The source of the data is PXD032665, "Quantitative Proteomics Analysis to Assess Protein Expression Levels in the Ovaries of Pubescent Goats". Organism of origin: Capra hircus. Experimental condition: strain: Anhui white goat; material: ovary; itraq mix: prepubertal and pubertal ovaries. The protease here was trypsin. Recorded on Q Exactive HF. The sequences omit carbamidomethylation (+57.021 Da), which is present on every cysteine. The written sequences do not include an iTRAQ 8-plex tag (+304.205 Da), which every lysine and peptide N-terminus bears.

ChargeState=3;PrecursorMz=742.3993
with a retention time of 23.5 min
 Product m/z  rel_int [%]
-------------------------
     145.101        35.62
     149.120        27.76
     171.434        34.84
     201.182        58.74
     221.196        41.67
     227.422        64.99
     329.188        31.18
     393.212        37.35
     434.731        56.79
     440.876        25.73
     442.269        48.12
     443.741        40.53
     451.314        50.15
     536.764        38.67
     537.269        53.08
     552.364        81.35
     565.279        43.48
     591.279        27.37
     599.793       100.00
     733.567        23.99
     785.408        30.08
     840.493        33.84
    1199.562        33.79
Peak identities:
b3++	329.188
b4++	393.212
b5-H2O++	434.731
b1+	442.269
b5++	443.741
y1+	451.314
b7++	536.764
y2+	552.364
b8++	565.279
b9-H2O++	599.793
b4+	785.408
b9-NH3+	1199.562
Peptide call: HSQQTADGSAVSTVTK
Chance of being right: 99%
Alternative assignments: none
Modifications: only the fixed ones | Elemental formula: C79[13C]14H157N27[15N]2O33 | Mass error: -6.7 ppm | Intensity explained: 58% | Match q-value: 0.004 | Observed mass: 2224.176 Da